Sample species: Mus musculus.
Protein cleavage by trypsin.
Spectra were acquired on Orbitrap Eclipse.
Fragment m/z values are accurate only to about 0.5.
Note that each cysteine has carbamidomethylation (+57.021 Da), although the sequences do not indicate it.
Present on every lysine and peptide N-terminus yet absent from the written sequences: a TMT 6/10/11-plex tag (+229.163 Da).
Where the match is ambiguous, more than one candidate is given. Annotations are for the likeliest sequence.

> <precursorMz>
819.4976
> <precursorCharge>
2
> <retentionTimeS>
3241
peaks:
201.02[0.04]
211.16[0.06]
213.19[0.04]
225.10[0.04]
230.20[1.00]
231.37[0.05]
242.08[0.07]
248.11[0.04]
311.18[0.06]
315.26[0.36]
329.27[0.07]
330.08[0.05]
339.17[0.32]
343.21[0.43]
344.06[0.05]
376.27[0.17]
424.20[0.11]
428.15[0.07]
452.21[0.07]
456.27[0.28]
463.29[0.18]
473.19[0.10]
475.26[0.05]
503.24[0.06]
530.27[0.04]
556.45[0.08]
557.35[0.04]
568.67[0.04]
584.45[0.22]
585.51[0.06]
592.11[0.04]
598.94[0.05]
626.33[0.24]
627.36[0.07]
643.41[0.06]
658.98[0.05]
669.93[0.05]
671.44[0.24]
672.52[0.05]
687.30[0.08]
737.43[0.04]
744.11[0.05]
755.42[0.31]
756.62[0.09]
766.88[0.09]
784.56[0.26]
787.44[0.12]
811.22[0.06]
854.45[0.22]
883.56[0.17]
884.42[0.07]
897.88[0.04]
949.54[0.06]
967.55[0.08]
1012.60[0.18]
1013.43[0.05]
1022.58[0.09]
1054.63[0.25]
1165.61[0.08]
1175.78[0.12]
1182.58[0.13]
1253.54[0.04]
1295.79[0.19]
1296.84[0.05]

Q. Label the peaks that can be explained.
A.
376.27  y_1
463.29  y_2
626.33  y_3
755.42  y_4
854.45  y_5
967.55  y_6
1054.63  y_7
1182.58  y_8
1295.79  y_9
343.21  b_1
456.27  b_2
584.45  b_3
671.44  b_4
784.56  b_5
883.56  b_6
1012.60  b_7
1175.78  b_8
737.43  y_4-H2O
949.54  y_6-H2O
1165.61  y_8-NH3
315.26  a_1
556.45  a_3
643.41  a_4
585.51  b_3+i
627.36  y_3+i
672.52  b_4+i
884.42  b_6+i
1013.43  b_7+i
1296.84  y_9+i

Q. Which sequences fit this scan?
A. ILQSLVEYSK (99%)

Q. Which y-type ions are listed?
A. y1, y2, y3, y4, y5, y6, y7, y8 and y9.

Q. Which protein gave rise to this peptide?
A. Protein Hook homolog 2 (Hook2, Q7TMK6), residues 75 to 84.